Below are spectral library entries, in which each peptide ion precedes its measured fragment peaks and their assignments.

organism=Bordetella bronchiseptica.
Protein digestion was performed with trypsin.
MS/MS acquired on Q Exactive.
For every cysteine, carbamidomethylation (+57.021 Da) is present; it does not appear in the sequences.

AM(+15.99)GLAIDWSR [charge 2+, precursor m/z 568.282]
peak 101.071 1163
peak 102.055 1731
peak 104.384 673
peak 104.395 2071
peak 110.072 4533
peak 116.071 733
peak 120.081 5375
peak 127.087 1161
peak 129.102 3686
peak 130.065 776
peak 130.086 1302
peak 136.076 4909
peak 138.055 9999
peak 143.118 1575
peak 147.113 1921
peak 155.082 3283 [b2-CH4SO]
peak 157.133 1229
peak 158.093 1638 [y1-NH3]
peak 159.091 1025 [imm W]
peak 171.113 1618
peak 171.149 1277
peak 173.093 679
peak 175.119 4033 [y1]
peak 183.112 915
peak 183.149 779
peak 185.130 966
peak 187.108 802
peak 197.128 1316
peak 199.180 814
peak 200.139 1431
peak 201.122 1299
peak 202.053 1170
peak 205.064 812
peak 212.102 1070 [b3-CH4SO]
peak 219.080 3354 [b2]
peak 228.133 1487
peak 242.149 739 [internal GLA]
peak 262.152 826 [y2]
peak 263.802 702
peak 276.101 2715 [b3]
peak 302.112 682
peak 326.167 778
peak 361.186 862
peak 417.584 1620
peak 448.229 3706 [y3]
peak 504.795 659
peak 563.260 1872 [y4]
peak 564.055 690
peak 676.337 1920 [y5]
peak 679.609 805
peak 747.377 4255 [y6]
peak 820.656 879
peak 861.460 920
peak 917.485 4873 [y8]
Posterior probability: 99%

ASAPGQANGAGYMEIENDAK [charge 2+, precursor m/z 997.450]
peak 101.072 2732 [imm Q]
peak 102.055 711 [imm E]
peak 104.428 1084
peak 129.103 3164 [y1-H2O]
peak 130.087 1450 [y1-NH3]
peak 136.076 858 [imm Y]
peak 141.066 858 [b2-H2O]
peak 141.103 823 [internal AP-CO]
peak 147.113 2510 [y1]
peak 155.082 1863 [internal PG]
peak 159.076 559 [b2]
peak 167.082 572
peak 169.098 680 [internal AP]
peak 172.108 3086 [internal QA-CO]
peak 175.119 912
peak 186.088 849 [internal GQ]
peak 200.103 703 [internal QA]
peak 212.103 1857 [b3-H2O]
peak 218.150 4721 [y2]
peak 255.145 1716
peak 257.126 610 [internal GQA]
peak 261.091 892 [internal ME]
peak 283.141 9999 [internal PGQ]
peak 300.165 596
peak 309.155 559 [b4-H2O]
peak 326.183 742
peak 333.177 1503 [y3]
peak 337.150 1147
peak 354.178 4445 [internal APGQ]
peak 355.176 570
peak 406.177 709
peak 417.693 711
peak 423.201 1005
peak 430.194 937 [y4-NH3]
peak 447.223 3137 [y4]
peak 451.192 1788
peak 468.221 1476 [internal PGQAN]
peak 469.215 610
peak 477.209 663
peak 494.236 1525 [b6-H2O]
peak 508.214 1153
peak 558.253 594 [y5-H2O]
peak 576.264 4333 [y5]
peak 579.254 1029
peak 596.280 977
peak 689.345 2247 [y6]
peak 800.364 570 [y7-H2O]
peak 818.388 1454 [y7]
peak 819.381 822
peak 874.390 1041 [y17-NH3 2+]
peak 882.895 1898 [y17 2+]
peak 931.432 577 [y8-H2O]
peak 949.428 2440 [y8]
peak 1076.461 634
peak 1112.502 1197 [y9]
peak 1169.517 3781 [y10]
peak 1240.547 1312 [y11]
peak 1297.574 3044 [y12]
peak 1411.624 2444 [y13]
peak 1412.609 1610
peak 1482.674 2025 [y14]
peak 1483.640 1543
peak 1667.721 611 [y16]
peak 1764.768 732 [y17]
Posterior probability: 99%

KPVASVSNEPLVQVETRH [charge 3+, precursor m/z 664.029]
peak 101.072 411 [imm Q]
peak 102.055 1210 [imm E]
peak 110.072 1137 [imm H]
peak 120.081 482
peak 129.102 1418
peak 133.061 3862
peak 136.076 2693
peak 147.113 438
peak 156.077 1216 [y1]
peak 169.134 3867
peak 175.119 698
peak 183.149 4738
peak 190.083 2252
peak 197.129 4099
peak 200.139 432
peak 211.144 9999
peak 213.148 775
peak 221.092 1022
peak 226.156 395 [b2]
peak 228.135 888
peak 235.144 1090
peak 263.139 701
peak 268.166 496
peak 276.167 431
peak 292.201 696
peak 307.214 420 [b3-H2O]
peak 310.213 4733
peak 311.216 4880
peak 319.172 456
peak 353.145 3112
peak 354.149 3347
peak 360.192 1976
peak 361.195 3112
peak 376.691 489 [y6-NH3 2+]
peak 396.263 427 [b4]
peak 413.225 1039 [y3]
peak 417.211 664
peak 418.217 1214
peak 445.281 1064
peak 446.285 2524
peak 473.276 885
peak 474.280 2571
peak 503.308 525
peak 504.286 438
peak 531.304 1005
peak 533.244 906
peak 542.268 1205 [y4]
peak 549.261 1029
peak 550.270 4484
peak 582.359 731 [b6]
peak 632.335 787
peak 641.337 1638 [y5]
peak 646.330 1035
peak 669.396 390 [b7]
peak 731.408 499
peak 751.390 472 [y6-H2O]
peak 752.372 620 [y6-NH3]
peak 769.396 2705 [y6]
peak 783.435 928 [b8]
peak 868.463 1827 [y7]
peak 912.479 2071 [b9]
peak 981.550 640 [y8]
peak 1078.597 1151 [y9]
peak 1122.608 688 [b11]
Posterior probability: 99%

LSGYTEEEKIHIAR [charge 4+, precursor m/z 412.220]
peak 101.071 481
peak 101.482 346
peak 102.055 1175 [imm E]
peak 104.522 376
peak 104.527 672
peak 104.534 915
peak 110.072 1160 [imm H]
peak 119.049 411
peak 120.081 2934
peak 129.102 2223
peak 136.076 9999 [imm Y]
peak 143.119 536
peak 145.061 499 [internal SG]
peak 173.128 502 [a2]
peak 175.119 1976 [y1]
peak 183.149 1074
peak 193.097 1736
peak 203.102 768 [internal TE-CO]
peak 211.144 695
peak 223.156 413 [internal IH-CO]
peak 231.096 1087 [internal TE]
peak 240.133 655 [b3-H2O]
peak 246.156 1032 [y2]
peak 251.150 584 [internal IH]
peak 322.189 623 [internal HIA]
peak 359.239 1886 [y3]
peak 418.114 721
peak 485.248 540
peak 496.300 2697 [y4]
peak 563.230 435
peak 609.384 1100 [y5]
peak 610.378 410
peak 612.378 713
peak 613.831 499
peak 737.478 639 [y6]
peak 956.796 428
peak 995.562 726 [y8]
peak 1491.244 442
peak 1685.730 429
Posterior probability: 99%

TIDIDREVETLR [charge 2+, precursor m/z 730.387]
peak 101.071 1593
peak 102.055 576 [imm E]
peak 110.071 1208
peak 112.087 1101 [imm R-NH3]
peak 115.087 773
peak 116.071 969
peak 120.081 1317
peak 129.102 3714
peak 130.065 529
peak 130.086 1164
peak 136.076 1422
peak 142.122 597
peak 143.117 1673
peak 147.113 2103
peak 158.092 1302 [y1-NH3]
peak 159.091 586
peak 169.133 707
peak 171.112 983
peak 171.149 8232
peak 173.091 623
peak 173.128 3027
peak 175.119 8422 [y1]
peak 187.144 9999 [a2]
peak 197.128 863 [b2-H2O]
peak 199.144 3551
peak 201.087 596
peak 201.123 2918 [internal ID-CO]
peak 215.138 3123 [b2]
peak 216.097 605
peak 229.118 512 [internal ID]
peak 230.150 673
peak 248.160 2945
peak 270.180 491
peak 271.177 741 [y2-NH3]
peak 288.202 650 [y2]
peak 330.166 2692 [b3]
peak 389.250 2549 [y3]
peak 418.265 1619
peak 451.755 2874 [y7 2+]
peak 518.290 715 [y4]
peak 531.350 872
peak 565.813 2694 [y9 2+]
peak 617.361 917 [y5]
peak 644.433 983
peak 708.382 1930
peak 721.386 663 [parent-H2O 2+]
peak 746.407 1415 [y6]
peak 837.981 502
peak 843.419 551 [b7]
peak 942.488 496 [b8]
peak 995.530 647
peak 1000.506 1261 [y8-NH3]
peak 1071.529 1662 [b9]
peak 1113.577 676
peak 1154.573 571 [b10-H2O]
peak 1172.587 605 [b10]
peak 1185.619 590
peak 1186.592 645
peak 1228.612 1905 [y10-NH3]
peak 1246.672 1807
peak 1257.668 833
peak 1285.641 508
peak 1286.662 554
peak 1303.671 668
Posterior probability: 99%

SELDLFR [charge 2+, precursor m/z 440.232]
peak 103.019 1327
peak 104.391 1700
peak 104.395 1964
peak 104.402 4343
peak 106.740 1377
peak 120.081 9999 [imm F]
peak 124.223 1150
peak 129.102 2235
peak 130.086 2551
peak 136.076 1689
peak 145.060 1437
peak 147.113 2856
peak 175.119 4104 [y1]
peak 181.429 1219
peak 189.087 5156 [a2]
peak 196.978 1420
peak 209.883 1382
peak 217.080 1857 [b2]
peak 305.162 1244 [y2-NH3]
peak 417.610 3051
peak 435.269 1631 [y3]
peak 522.624 1247
peak 523.212 1166
peak 532.018 1626
peak 550.299 2627 [y4]
peak 663.379 2820 [y5]
peak 759.366 1423
peak 796.432 1622
Posterior probability: 99%